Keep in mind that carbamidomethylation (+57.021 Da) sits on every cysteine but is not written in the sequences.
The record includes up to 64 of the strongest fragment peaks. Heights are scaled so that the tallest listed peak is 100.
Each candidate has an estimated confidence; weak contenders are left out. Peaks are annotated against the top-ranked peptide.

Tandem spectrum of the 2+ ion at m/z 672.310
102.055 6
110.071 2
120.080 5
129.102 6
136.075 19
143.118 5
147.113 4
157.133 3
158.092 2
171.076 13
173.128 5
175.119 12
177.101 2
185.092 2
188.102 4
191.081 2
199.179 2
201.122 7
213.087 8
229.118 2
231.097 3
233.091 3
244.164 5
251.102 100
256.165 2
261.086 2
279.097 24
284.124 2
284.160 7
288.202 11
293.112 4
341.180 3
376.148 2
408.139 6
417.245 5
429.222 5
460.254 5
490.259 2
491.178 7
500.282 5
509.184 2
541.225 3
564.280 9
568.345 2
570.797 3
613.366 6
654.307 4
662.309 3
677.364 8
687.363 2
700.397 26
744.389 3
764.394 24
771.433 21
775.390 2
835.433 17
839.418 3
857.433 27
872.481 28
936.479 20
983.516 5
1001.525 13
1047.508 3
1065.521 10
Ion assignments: 175.119 -> y1, 288.202 -> y2, 417.245 -> y3, 564.280 -> y4, 677.364 -> y5, 764.394 -> y6, 835.433 -> y7, 936.479 -> y8, 1065.521 -> y9, 279.097 -> b2, 408.139 -> b3, 509.184 -> b4, 158.092 -> y1-NH3, 500.282 -> y4-CH4SO, 613.366 -> y5-CH4SO, 700.397 -> y6-CH4SO, 771.433 -> y7-CH4SO, 872.481 -> y8-CH4SO, 1001.525 -> y9-CH4SO, 1047.508 -> y9-H2O, 261.086 -> b2-H2O, 491.178 -> b4-H2O, 251.102 -> a2, 173.128 -> internal SL-CO, 201.122 -> internal SL, 213.087 -> internal ET-H2O, 231.097 -> internal ET, 293.112 -> internal YE, 102.055 -> imm. E, 136.075 -> imm. Y
Match: DYETASLM(ox)EIR [99%]
Modified residues: oxidation on M8
Molecular formula: C56H90N14O22S
Theoretical neutral mass: 1342.6075 Da
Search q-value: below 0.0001
Precursor neutral mass: 1342.605 Da
Residues the ladder does not order: D1-Y2

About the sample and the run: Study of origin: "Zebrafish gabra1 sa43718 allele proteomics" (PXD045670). Species of origin: Danio rerio. Sample conditions: material: whole brain homogenate. Peptides were generated by digestion with trypsin. The instrument used was Q Exactive.